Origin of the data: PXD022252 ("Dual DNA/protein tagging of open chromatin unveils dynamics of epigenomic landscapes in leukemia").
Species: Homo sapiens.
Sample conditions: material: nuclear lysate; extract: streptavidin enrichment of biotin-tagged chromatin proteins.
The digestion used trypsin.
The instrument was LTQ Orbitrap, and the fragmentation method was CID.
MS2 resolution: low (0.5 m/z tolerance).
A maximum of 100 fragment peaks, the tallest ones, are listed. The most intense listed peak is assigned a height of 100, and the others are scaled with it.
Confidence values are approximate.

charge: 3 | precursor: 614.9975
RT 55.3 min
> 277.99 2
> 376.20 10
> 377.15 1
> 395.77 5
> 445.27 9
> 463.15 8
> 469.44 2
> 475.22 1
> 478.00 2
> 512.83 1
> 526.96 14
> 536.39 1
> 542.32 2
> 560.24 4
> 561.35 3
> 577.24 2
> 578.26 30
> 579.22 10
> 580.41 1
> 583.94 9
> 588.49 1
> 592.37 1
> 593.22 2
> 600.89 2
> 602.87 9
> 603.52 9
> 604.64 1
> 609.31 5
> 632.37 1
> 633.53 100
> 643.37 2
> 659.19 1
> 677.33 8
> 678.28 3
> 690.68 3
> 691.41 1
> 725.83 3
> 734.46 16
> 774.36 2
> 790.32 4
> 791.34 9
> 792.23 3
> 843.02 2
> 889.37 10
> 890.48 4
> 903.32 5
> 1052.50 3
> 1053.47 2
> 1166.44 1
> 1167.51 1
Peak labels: y1 +K[TMT6plex] (376.20) | y2 +S (463.15) | y3 +D (578.26) | y4 +V (677.33) | y5 +N (791.34) | b4 (643.37) | b5 +M[Oxidation] (790.32) | b6 +V (889.37) | b7 +Y (1052.50) | b7 2+ (526.96) | b8 2+ +N (583.94) | b9 2+ +V (633.53) | b10 2+ +D (690.68) | b11 2+ +S (734.46) | y3-H2O (560.24) | y1 isotope (377.15) | y3 isotope (579.22) | y4 isotope (678.28) | y5 isotope (792.23) | b6 isotope (890.48)
Assignment: [TMT6plex]-WGGIM[Oxidation]VYNVDSK[TMT6plex], 0.99
Formula: C78[13C]8H133N17[15N]2O23S
Error: -2.4 ppm
Explained intensity: 76%
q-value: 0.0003
Protein match: GPI-anchor transamidase component PIGS (PIGS, Q96S52)
Protein positions: 356-367
Taxon: Homo sapiens
Precursor neutral mass: 1841.971 Da